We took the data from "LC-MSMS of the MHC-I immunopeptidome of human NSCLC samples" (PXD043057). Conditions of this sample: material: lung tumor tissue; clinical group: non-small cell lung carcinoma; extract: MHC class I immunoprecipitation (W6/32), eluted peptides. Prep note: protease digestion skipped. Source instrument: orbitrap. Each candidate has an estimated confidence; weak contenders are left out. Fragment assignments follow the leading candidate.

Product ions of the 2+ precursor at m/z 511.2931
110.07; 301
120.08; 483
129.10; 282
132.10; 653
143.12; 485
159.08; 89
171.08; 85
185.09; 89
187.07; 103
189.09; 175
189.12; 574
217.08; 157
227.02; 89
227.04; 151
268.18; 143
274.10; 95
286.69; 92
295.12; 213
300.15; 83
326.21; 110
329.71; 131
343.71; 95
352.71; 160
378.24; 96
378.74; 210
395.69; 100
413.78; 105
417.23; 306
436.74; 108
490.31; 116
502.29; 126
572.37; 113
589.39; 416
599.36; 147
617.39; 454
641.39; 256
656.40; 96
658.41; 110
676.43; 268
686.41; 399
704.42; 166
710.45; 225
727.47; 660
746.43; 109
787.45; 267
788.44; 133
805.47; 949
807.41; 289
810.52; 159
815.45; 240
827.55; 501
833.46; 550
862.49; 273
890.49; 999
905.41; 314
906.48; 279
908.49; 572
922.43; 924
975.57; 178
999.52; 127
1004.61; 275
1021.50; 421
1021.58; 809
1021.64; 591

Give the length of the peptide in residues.
A total of 9 residues.

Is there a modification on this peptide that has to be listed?
Nope.

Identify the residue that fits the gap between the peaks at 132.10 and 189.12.
The residue matching the gap of 57.02 is glycine (G), residue mass 57.02.

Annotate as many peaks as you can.
| m/z | ion |
|---|---|
| 132.10 | y1 +L |
| 189.12 | y2 +G |
| 617.39 | b5 |
| 704.42 | b6 +S |
| 352.71 | b6^2 |
| 833.46 | b7 +E |
| 417.23 | b7^2 |
| 890.49 | b8 +G |
| 300.15 | y3-H2O |
| 268.18 | b2-NH3 |
| 686.41 | b6-H2O |
| 343.71 | b6-H2O^2 |
| 815.45 | b7-H2O |
| 436.74 | b8-H2O^2 |
| 589.39 | a5 |
| 676.43 | a6 |
| 805.47 | a7 |
| 862.49 | a8 |
| 502.29 | precursor-H2O^2 |
| 1021.58 | precursor |
| 274.10 | int. SEG |
| 120.08 | imm(F) |

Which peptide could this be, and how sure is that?
KRKGFSEGL (prob. 0.99)